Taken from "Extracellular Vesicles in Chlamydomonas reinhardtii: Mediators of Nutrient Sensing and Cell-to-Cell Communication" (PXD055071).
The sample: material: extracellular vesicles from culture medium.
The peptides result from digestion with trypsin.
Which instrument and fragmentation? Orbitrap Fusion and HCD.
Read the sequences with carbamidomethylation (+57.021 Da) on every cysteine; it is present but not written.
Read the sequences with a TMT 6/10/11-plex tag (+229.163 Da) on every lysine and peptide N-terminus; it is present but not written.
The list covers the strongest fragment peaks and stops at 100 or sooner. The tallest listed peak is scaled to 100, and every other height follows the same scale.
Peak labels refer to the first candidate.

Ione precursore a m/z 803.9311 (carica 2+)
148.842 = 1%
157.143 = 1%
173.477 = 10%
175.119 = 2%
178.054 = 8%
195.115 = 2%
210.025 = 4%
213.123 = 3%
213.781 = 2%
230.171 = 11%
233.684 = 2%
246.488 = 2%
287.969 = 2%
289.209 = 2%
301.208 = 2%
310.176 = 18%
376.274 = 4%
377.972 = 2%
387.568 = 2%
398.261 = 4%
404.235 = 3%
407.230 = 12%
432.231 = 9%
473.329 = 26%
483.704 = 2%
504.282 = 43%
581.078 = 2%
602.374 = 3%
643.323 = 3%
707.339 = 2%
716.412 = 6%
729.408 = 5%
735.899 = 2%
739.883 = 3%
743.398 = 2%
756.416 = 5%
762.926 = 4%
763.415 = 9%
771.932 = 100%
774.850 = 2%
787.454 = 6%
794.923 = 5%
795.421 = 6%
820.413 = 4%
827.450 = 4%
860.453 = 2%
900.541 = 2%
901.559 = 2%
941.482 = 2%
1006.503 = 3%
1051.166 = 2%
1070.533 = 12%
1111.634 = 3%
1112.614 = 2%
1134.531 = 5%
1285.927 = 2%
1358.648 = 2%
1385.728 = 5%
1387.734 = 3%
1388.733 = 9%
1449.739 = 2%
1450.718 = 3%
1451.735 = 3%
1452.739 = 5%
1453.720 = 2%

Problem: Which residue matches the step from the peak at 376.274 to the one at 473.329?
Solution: The distance between the peaks is 97.055, which fits the residue mass of proline (P), 97.053.

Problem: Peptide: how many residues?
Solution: The peptide is 10 residues long.

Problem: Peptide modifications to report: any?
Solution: Yes. To report: oxidation on M3.

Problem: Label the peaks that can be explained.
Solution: 376.274 is y_1 +K | 473.329 is y_2 +P | 602.374 is y_3 +E | 716.412 is y_4 +N | 787.454 is y_5 +A | 900.541 is y_6 +L | 432.231 is b_2 +SD | 820.413 is b_5 +M(ox)QL | 1134.531 is b_8 +ANE | 1111.634 is y_8-CH4SO | 643.323 is b_4-CH4SO | 756.416 is b_5-CH4SO | 827.450 is b_6-CH4SO | 1070.533 is b_8-CH4SO | 289.209 is a_1 | 404.235 is a_2 | 771.932 is precursor-CH4SO^2+ | 794.923 is precursor-H2O^2+ | 795.421 is precursor-NH3^2+ | 230.171 is whole tag

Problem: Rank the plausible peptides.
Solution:
1. SDM(ox)QLANEPK (confident, 99%)

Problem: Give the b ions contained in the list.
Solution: b2, b5 and b8.

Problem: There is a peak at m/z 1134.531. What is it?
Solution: What appears at m/z 1134.531 is b_8, namely the first 8 residues (SDMQLANE), charge 1+.

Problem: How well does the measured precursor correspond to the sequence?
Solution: The error is +2.4 ppm relative to the theoretical m/z of 803.9292.

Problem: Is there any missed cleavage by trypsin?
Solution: None.